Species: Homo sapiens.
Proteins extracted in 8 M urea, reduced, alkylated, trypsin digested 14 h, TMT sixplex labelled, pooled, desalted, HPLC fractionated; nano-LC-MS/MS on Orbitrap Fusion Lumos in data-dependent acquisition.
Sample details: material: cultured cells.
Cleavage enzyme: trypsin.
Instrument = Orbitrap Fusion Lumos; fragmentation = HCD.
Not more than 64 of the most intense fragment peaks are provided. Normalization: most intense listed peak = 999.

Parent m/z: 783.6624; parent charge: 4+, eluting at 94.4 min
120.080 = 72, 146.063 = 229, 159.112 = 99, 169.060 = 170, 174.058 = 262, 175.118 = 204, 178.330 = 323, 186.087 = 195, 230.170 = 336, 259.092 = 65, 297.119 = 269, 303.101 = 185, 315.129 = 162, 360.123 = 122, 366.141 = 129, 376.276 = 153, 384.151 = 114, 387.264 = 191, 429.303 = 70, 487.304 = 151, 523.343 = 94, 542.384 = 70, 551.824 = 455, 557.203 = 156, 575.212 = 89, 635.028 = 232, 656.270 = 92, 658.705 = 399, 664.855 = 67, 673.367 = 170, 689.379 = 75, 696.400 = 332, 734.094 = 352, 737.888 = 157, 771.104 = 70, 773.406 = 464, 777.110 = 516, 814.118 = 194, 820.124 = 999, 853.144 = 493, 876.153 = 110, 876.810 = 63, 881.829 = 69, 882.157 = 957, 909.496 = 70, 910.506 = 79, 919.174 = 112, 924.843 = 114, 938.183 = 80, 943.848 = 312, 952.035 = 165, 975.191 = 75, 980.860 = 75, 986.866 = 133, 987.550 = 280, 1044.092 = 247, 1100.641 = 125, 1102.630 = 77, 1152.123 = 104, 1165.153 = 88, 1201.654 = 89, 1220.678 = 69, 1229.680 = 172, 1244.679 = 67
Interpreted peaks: y17^3+ at 820.12 | y19^3+ at 882.16 | y16^3+ at 777.11 | y18^3+ at 853.14 | y11^2+ at 773.41 | y7^2+ at 551.82 | y13^3+ at 658.71 | y15^3+ at 734.09 | tag ion at 230.17 | y14^3+ at 696.40 | y21^3+ at 943.85 | y13^2+ at 987.55 | internal EGQ-18 at 297.12 | b1 at 174.06 | y14^2+ at 1044.09 | y12^3+ at 635.03 | a1 at 146.06 | y1 at 175.12 | internal GQ at 186.09 | y4^2+ at 387.26 | b2 at 303.10 | y17^2+ at 1229.68 | y9^2+ at 673.37 | y12^2+ at 952.04 | internal EGQ at 315.13 | y10^2+ at 737.89 | b5-18 at 557.20 | y6^2+ at 487.30 | y22^3+ at 986.87 | y15^2+ at 1100.64 | b3 at 360.12 | y20^3+ at 924.84 | b6-18 at 656.27 | b5 at 575.21 | y16^2+ at 1165.15 | internal LAK[TMT6plex] at 542.38 | internal AK[TMT6plex] at 429.30 | y17-18^2+ at 1220.68 | y9-17^2+ at 664.86 | internal EE at 259.09
Sequence: [Acetyl]-MEGQSVEELLAK[TMT6plex]AEQDEAEK[TMT6plex]LQR (high)
Modifications: acetylation on the N-terminus, a TMT 6/10/11-plex tag on K12 and a TMT 6/10/11-plex tag on K20
Molecular formula: C127[13C]8H225N33[15N]2O47S
Calculated monoisotopic mass: 3130.6222 Da
Precursor mass error: -0.5 ppm
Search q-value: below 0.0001
Taxon: Homo sapiens